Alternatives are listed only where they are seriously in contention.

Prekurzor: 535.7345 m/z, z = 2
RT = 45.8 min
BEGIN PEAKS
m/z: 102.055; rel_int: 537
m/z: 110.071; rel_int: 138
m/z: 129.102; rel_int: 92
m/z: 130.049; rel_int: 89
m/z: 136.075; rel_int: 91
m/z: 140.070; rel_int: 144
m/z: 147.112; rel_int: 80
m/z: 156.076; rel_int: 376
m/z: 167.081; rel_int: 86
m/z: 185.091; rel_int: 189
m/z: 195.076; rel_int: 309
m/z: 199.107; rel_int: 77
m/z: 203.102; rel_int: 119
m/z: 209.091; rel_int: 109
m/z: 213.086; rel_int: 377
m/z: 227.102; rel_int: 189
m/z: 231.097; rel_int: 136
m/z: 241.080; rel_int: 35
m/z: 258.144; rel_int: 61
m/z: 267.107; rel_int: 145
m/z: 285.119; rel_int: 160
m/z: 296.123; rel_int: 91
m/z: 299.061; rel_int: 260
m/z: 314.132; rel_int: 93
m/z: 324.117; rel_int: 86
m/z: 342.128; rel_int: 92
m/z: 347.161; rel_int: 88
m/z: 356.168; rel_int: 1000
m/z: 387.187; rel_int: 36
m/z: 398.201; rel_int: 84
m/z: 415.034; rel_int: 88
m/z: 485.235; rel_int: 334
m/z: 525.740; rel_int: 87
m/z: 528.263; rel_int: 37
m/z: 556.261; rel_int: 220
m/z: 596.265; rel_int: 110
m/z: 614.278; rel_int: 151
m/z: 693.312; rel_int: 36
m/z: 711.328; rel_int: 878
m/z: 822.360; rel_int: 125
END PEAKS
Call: ETEPESLEH
Estimated confidence: almost certain
Mods: none; Chemical formula: C44H67N11O20; Theoretical neutral mass: 1069.4564 Da; Intensity explained: 76%; Bonds covered: 7 of 8; Protein: Apolipoprotein B receptor (APOBR, Q0VD83); Location: 934-942; Measured neutral mass: 1069.454 Da; Order not shown by the fragments: E1-T2
Peak identities:
* 156.076 = y1
* 285.119 = y2
* 398.201 = y3
* 485.235 = y4
* 614.278 = y5
* 711.328 = y6
* 356.168 = y6++
* 231.097 = b2
* 267.107 = y2-H2O
* 596.265 = y5-H2O
* 347.161 = y6-H2O++
* 822.360 = y7-H2O
* 213.086 = b2-H2O
* 342.128 = b3-H2O
* 102.055 = a1
* 203.102 = a2
* 199.107 = int EP-CO
* 209.091 = int EP-H2O
* 227.102 = int EP
* 296.123 = int PES-H2O
* 314.132 = int PES
* 556.261 = int PESLE
* 110.071 = immonium H

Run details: Sample: Homo sapiens. Recorded for this sample: material: colorectal tissue, microdissected cells (FFPE); clinical group: normal mucosa. Fragmentation | HCD.